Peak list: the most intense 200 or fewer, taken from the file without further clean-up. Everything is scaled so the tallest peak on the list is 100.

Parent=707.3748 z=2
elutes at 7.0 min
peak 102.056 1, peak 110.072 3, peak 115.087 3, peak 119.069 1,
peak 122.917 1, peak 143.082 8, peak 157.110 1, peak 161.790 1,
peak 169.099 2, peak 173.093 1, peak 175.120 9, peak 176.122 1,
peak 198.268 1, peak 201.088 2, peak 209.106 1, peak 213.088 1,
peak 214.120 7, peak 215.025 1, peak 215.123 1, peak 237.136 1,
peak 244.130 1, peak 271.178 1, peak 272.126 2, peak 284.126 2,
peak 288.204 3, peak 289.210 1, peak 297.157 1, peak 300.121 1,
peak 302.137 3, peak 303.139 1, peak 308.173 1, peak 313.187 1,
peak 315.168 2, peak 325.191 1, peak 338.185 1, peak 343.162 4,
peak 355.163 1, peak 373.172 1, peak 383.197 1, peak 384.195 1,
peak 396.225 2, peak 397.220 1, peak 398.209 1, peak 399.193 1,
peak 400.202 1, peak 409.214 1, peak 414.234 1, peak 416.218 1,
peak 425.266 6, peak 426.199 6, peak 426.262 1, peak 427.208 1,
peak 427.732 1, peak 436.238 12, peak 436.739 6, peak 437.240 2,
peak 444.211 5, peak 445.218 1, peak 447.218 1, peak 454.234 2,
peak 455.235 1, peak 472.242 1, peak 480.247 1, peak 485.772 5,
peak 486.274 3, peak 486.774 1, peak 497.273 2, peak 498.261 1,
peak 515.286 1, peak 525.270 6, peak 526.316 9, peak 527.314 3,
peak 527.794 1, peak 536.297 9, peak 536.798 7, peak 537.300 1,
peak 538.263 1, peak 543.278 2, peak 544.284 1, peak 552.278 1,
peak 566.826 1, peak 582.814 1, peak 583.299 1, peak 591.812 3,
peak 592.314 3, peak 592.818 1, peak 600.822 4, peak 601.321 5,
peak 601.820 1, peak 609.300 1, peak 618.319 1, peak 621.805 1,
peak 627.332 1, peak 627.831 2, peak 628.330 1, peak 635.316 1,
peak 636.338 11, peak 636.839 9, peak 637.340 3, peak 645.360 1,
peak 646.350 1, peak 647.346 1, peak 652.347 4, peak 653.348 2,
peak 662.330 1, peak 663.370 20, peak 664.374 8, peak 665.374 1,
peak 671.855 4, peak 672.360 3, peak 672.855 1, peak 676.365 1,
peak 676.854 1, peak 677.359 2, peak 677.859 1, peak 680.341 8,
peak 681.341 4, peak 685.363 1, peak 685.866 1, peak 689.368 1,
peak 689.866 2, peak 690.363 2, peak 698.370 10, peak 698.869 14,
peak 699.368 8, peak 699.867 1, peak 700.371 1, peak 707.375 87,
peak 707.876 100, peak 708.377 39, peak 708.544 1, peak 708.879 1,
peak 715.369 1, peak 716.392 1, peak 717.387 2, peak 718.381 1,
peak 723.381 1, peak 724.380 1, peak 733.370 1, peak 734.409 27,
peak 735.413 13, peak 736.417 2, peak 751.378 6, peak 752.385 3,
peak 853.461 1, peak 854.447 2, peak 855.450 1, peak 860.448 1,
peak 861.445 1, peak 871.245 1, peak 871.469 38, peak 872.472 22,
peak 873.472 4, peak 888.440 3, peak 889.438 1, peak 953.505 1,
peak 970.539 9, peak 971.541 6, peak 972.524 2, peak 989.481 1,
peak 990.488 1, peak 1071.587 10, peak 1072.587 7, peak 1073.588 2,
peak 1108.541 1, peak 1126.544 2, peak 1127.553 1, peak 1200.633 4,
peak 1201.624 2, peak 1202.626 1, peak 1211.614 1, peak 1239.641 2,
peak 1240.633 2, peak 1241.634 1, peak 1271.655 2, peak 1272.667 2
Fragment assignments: y(1) = 175.12, y(2) = 288.20, y(3) = 425.27, y(4) = 526.32, y(5) = 663.37, y(6) = 734.41, y(7) = 871.47, y(7)^2 = 436.24, y(8) = 970.54, y(8)^2 = 485.77, y(9) = 1071.59, y(9)^2 = 536.30, y(10) = 1200.63, y(10)^2 = 600.82, y(11) = 1271.66, y(11)^2 = 636.34, y(12)^2 = 671.86, b(2) = 143.08, b(3) = 214.12, b(4) = 343.16, b(5) = 444.21, b(6) = 543.28, b(7) = 680.34, b(8) = 751.38, b(9) = 888.44, b(10) = 989.48, b(11) = 1126.54, b(12) = 1239.64, y(1)-H2O = 157.11, y(2)-NH3 = 271.18, y(5)-H2O = 645.36, y(5)-NH3 = 646.35, y(6)-H2O = 716.39, y(6)-NH3 = 717.39, y(7)-H2O = 853.46, y(7)-NH3 = 854.45, y(8)-NH3 = 953.51, y(10)-H2O^2 = 591.81, y(11)-H2O^2 = 627.33, y(11)-NH3^2 = 627.83, b(5)-H2O = 426.20, b(6)-H2O = 525.27, b(7)-H2O = 662.33, b(8)-H2O = 733.37, b(11)-H2O = 1108.54, a(2) = 115.09, a(4) = 315.17, a(5) = 416.22, a(6) = 515.29, a(7) = 652.35, a(8) = 723.38, a(9) = 860.45, precursor-H2O^2 = 698.37, precursor-NH3^2 = 698.87, precursor^2 = 707.38, internal AE-CO = 173.09, internal AE = 201.09, internal HA = 209.11, internal VH = 237.14, internal AAE = 272.13, internal AET-H2O = 284.13, internal AET = 302.14, internal VHA = 308.17, internal TVH = 338.19, internal AAET = 373.17, immonium E = 102.06, immonium H = 110.07, y(1) isotope = 176.12, b(3) isotope = 215.12, y(2) isotope = 289.21, internal AET isotope = 303.14, y(7)^2 isotope = 436.74, y(7)^2 2nd isotope = 437.24, b(5) isotope = 445.22, y(8)^2 isotope = 486.27, y(8)^2 2nd isotope = 486.77, y(9)^2 isotope = 536.80, y(9)^2 2nd isotope = 537.30, b(6) isotope = 544.28, y(10)-H2O^2 isotope = 592.31, y(10)-H2O^2 2nd isotope = 592.82, y(10)^2 isotope = 601.32, y(10)^2 2nd isotope = 601.82, y(11)-NH3^2 isotope = 628.33, y(11)^2 isotope = 636.84, y(11)^2 2nd isotope = 637.34, a(7) isotope = 653.35, y(5) isotope = 664.37, y(5) 2nd isotope = 665.37, y(12)^2 isotope = 672.36, y(12)^2 2nd isotope = 672.86, b(7) isotope = 681.34, precursor-NH3^2 isotope = 699.37, precursor-NH3^2 2nd isotope = 699.87, precursor-NH3^2 3rd isotope = 700.37, precursor^2 isotope = 707.88, precursor^2 2nd isotope = 708.38, precursor^2 3rd isotope = 708.88, a(8) isotope = 724.38, y(6) isotope = 735.41, y(6) 2nd isotope = 736.42, b(8) isotope = 752.39, y(7)-NH3 isotope = 855.45, a(9) isotope = 861.45, y(7) isotope = 872.47, y(7) 2nd isotope = 873.47, b(9) isotope = 889.44, y(8) isotope = 971.54, b(10) isotope = 990.49, y(9) isotope = 1072.59, y(9) 2nd isotope = 1073.59, b(11) isotope = 1127.55, y(11) isotope = 1272.67
What it could be:
- AAAETVHAHTHLR: almost certain
Modified residues: none
Monoisotopic mass: 1412.7273 Da
Precursor error: +5.5 ppm
Explained intensity: 91%
Backbone bonds with an ion: 12 of 12
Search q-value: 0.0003

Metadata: Experimental condition: material: cells; genotype: wild type; treatment: electron donor: ethanol; dose: 20 mM; medium: sulfate basal medium with cobalt and vitamin B12; time: mid-exponential phase. Digestion: trypsin. Instrument = Orbitrap Exploris 480; fragmentation = HCD.